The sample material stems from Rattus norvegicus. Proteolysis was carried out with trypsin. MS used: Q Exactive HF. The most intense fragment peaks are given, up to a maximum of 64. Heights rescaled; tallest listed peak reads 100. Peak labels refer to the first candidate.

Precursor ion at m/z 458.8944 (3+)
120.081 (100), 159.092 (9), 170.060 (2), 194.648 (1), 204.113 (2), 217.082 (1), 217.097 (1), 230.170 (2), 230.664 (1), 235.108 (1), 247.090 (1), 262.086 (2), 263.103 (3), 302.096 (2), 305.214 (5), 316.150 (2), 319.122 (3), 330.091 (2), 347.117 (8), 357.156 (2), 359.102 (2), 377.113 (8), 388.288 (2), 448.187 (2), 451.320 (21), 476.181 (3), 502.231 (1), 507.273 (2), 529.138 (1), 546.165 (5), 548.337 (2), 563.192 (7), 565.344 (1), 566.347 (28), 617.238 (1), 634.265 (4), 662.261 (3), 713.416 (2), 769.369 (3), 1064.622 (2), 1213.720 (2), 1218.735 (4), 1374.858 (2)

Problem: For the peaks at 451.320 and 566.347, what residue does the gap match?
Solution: gap=115.027; residue=aspartate (D); residue mass=115.027

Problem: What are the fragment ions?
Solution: y1 +K(+304.21) 451.320, y2 +D 566.347, y3 +F 713.416, b2 +WC(+57.02) 347.117, b4 +TD 563.192, b5 +V 662.261, y2-H2O 548.337, a2 319.122, a5 634.265, internal TD 217.082, internal FD-CO 235.108, internal C(+57.02)T 262.086, internal FD 263.103, internal TDV 316.150, internal C(+57.02)TD-H2O 359.102, internal C(+57.02)TD 377.113, internal C(+57.02)TDV 476.181, immonium F 120.081, immonium W 159.092, intact tag 305.214

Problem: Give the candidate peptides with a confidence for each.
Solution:
- WC(+57.02)TDVFDK(+304.21): 99%

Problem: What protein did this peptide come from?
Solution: Heat shock 70 kDa protein 12A (Hspa12a, A0A8I6A691), residues 579 to 586.